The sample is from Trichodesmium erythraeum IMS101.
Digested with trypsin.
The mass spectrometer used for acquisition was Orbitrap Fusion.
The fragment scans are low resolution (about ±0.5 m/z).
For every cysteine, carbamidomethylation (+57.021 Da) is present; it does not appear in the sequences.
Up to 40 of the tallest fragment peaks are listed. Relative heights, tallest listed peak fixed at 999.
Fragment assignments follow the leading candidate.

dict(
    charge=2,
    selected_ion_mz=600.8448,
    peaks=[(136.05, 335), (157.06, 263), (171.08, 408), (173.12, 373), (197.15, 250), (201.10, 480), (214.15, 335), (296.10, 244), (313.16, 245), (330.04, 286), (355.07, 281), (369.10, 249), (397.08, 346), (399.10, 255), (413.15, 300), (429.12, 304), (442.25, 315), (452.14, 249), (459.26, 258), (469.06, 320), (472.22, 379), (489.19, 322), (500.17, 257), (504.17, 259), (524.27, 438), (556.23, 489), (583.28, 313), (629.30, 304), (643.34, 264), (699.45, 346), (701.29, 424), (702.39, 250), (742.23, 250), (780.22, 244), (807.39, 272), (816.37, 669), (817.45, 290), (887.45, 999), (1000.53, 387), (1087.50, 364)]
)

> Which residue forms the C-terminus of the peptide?
Lysine (K)

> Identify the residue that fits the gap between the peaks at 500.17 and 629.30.
Spacing 129.13 -> glutamate (E), residue mass 129.04.

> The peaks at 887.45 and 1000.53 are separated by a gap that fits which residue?
The spacing of 113.08 matches leucine or isoleucine (L/I), whose residue mass is 113.08.

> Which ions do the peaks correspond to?
* 459.26 = y4
* 701.29 = y6
* 816.37 = y7
* 887.45 = y8
* 1000.53 = y9
* 1087.50 = y10
* 201.10 = b2
* 500.17 = b5
* 629.30 = b6
* 742.23 = b7
* 442.25 = y4-NH3
* 296.10 = b3-H2O
* 173.12 = a2
* 702.39 = y6 isotope
* 817.45 = y7 isotope

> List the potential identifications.
ISLADEIAQIK (prob. 99%)

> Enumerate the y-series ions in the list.
y4, y6, y7, y8, y9 and y10.

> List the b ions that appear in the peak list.
b2, b5, b6 and b7.